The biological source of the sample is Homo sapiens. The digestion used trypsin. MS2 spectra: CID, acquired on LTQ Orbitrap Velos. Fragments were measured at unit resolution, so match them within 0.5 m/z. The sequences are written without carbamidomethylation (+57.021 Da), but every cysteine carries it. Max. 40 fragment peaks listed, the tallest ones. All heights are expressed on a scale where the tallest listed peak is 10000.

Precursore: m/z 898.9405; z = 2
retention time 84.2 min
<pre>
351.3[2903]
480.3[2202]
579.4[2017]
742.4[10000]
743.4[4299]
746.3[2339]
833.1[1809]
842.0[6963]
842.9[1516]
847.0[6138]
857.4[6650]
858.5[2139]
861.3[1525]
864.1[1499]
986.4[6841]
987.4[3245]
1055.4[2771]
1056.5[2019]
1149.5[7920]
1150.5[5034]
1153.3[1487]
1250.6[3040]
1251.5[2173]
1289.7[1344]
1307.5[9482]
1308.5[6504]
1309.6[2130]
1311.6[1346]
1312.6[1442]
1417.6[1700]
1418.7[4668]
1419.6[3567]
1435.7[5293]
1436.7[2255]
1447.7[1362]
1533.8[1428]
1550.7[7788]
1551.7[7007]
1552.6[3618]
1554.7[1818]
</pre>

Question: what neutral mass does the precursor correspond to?
The value is 1795.866 Da, the product of (m/z − 1.00728) and 2.

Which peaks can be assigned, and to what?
{"y3+": 351.3, "y4+": 480.3, "y5+": 579.4, "y6+": 742.4, "y6+ isotope": 743.4, "y14-H2O++": 833.1, "y14++": 842.0, "y7+": 857.4, "y7+ isotope": 858.5, "y8+": 986.4, "y8+ isotope": 987.4, "b9+": 1055.4, "b9+ isotope": 1056.5, "y9+": 1149.5, "y9+ isotope": 1150.5, "y10+": 1250.6, "y10+ isotope": 1251.5, "y11+": 1307.5, "y11+ isotope": 1308.5, "y12-H2O+": 1417.6, "y12+": 1435.7, "y12+ isotope": 1436.7, "y13+": 1550.7, "y13+ isotope": 1551.7}

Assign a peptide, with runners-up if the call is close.
NK[Label:2H(4)]DQGTYEDYVEGLR[Label:13C(6)]
Certainty: 99%

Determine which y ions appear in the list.
y3, y4, y5, y6, y7, y8, y9, y10, y11, y12, y13 and y14.